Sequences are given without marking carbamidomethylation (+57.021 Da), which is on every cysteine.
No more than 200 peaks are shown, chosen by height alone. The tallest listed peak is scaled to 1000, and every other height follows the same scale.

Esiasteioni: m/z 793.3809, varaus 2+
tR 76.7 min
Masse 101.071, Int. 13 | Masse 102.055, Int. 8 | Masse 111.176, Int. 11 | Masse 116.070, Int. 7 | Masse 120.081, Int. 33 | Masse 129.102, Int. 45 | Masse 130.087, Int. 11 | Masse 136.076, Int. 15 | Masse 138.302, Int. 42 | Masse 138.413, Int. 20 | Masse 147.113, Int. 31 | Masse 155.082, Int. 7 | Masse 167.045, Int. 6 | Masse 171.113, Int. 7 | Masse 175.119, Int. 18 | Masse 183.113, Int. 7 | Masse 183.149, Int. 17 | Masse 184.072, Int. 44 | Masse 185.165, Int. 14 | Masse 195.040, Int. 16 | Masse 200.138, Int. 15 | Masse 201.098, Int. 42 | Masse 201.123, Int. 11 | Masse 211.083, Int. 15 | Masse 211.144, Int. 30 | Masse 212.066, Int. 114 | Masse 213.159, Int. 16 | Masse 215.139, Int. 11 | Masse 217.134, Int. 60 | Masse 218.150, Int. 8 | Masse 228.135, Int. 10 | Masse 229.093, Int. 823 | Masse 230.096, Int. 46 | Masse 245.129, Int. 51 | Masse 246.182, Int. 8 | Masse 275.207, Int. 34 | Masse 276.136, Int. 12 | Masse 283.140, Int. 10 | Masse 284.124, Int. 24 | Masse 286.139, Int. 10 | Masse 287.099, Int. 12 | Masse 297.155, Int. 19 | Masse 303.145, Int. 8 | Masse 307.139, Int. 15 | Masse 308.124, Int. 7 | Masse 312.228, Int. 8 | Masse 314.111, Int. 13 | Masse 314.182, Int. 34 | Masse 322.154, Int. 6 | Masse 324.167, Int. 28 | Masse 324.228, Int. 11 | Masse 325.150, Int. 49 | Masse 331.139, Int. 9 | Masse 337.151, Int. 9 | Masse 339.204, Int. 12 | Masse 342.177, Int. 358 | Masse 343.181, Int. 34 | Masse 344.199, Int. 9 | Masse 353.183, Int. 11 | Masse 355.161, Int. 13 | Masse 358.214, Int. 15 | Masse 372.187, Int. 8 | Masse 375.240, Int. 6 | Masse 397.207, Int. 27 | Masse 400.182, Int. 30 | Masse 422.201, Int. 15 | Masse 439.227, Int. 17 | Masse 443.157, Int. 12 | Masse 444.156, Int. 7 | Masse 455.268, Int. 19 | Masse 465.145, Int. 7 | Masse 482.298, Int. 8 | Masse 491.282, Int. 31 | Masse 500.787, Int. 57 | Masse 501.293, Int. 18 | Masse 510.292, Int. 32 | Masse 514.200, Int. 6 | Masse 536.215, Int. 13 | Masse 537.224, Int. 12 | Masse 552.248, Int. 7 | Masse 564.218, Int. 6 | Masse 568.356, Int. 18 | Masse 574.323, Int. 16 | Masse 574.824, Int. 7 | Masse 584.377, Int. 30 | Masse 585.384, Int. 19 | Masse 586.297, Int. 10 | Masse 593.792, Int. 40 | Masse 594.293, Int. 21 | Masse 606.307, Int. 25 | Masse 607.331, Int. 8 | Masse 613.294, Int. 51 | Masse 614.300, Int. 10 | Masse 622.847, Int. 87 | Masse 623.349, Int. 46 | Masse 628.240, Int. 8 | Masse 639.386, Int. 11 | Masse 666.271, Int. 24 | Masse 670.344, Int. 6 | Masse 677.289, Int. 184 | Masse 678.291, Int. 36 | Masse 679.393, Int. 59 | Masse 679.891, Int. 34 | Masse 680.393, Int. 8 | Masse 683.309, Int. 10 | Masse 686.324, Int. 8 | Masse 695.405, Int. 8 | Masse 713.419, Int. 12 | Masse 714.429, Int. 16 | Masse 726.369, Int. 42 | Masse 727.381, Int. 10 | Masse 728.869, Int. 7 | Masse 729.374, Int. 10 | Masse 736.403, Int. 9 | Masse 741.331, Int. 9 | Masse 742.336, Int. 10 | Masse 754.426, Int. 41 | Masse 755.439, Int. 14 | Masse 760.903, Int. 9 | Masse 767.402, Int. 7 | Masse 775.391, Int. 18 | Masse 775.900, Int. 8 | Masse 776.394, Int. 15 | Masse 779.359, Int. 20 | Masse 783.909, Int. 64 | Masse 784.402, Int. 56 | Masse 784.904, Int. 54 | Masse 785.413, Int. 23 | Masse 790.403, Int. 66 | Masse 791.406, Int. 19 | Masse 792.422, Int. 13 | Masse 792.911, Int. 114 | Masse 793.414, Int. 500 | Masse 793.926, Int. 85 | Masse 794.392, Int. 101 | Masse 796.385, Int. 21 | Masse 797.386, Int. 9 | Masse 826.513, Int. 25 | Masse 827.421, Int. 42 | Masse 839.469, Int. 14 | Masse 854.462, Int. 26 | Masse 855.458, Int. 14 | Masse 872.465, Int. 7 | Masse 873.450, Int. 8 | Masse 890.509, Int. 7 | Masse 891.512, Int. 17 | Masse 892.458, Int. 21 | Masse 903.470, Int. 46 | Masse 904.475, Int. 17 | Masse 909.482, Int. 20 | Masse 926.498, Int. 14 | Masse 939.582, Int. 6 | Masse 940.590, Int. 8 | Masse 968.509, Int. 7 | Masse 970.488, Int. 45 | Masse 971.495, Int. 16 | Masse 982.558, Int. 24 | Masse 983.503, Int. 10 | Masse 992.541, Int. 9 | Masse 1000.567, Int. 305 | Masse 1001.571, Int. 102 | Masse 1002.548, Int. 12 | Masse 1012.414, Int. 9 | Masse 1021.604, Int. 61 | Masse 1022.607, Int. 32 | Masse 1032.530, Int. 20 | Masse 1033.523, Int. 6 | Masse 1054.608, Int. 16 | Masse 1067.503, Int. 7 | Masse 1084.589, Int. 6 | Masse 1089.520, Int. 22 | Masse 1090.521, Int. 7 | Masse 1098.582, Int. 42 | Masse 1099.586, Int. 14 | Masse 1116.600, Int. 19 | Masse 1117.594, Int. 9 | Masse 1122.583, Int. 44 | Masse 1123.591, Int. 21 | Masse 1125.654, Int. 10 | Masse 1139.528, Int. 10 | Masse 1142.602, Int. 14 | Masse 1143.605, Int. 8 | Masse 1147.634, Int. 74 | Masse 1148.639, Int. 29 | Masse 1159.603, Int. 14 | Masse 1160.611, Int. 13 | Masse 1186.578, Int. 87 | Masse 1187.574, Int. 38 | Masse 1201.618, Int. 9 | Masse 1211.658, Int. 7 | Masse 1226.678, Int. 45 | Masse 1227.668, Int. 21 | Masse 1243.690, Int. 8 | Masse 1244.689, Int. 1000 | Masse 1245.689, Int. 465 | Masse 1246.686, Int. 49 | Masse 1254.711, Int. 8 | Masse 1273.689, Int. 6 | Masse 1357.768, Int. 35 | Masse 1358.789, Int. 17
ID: LDGNPGELIPEEM[Oxidation]R
Confidence: 90%
Formula: C66H108N18O25S
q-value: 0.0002
Organism: Bacteroides intestinalis
Observed mass: 1584.747 Da
Order not fixed by the main ion series: L1-G3, G6-E7, P10-E12
Fragment matches:
175.119 → y1
322.154 → y2
677.289 → y5
903.470 → y7
1089.520 → y9
1186.578 → y10
593.792 → y10^2
286.139 → b3
400.182 → b4
683.309 → b7
796.385 → b8
909.482 → b9
613.294 → y5-CH4SO
968.509 → y8-CH4SO
1122.583 → y10-CH4SO
666.271 → b7-NH3
779.359 → b8-NH3
892.458 → b9-NH3
201.123 → a2
372.187 → a4
102.055 → immonium E
594.293 → y10^2+i
614.300 → y5-CH4SO+i
678.291 → y5+i
797.386 → b8+i
904.475 → y7+i
1090.521 → y9+i
1123.591 → y10-CH4SO+i
1187.574 → y10+i
Likely co-fragmented peptide: NNLPFPLIADTDKK (2+, m/z 793.43): y1 147.113, b2 229.093, y2 275.207, b3 342.177, b4 439.227, y4 491.282, b5 586.297, y5 606.307, y9 1000.567, y10 1147.634, y11 1244.689, y12 1357.768

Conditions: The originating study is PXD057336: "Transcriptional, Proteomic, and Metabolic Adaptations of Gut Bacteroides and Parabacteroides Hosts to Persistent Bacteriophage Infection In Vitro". Digestion was done with trypsin. Instrument used: Orbitrap Exploris 480. Fragmentation used: HCD.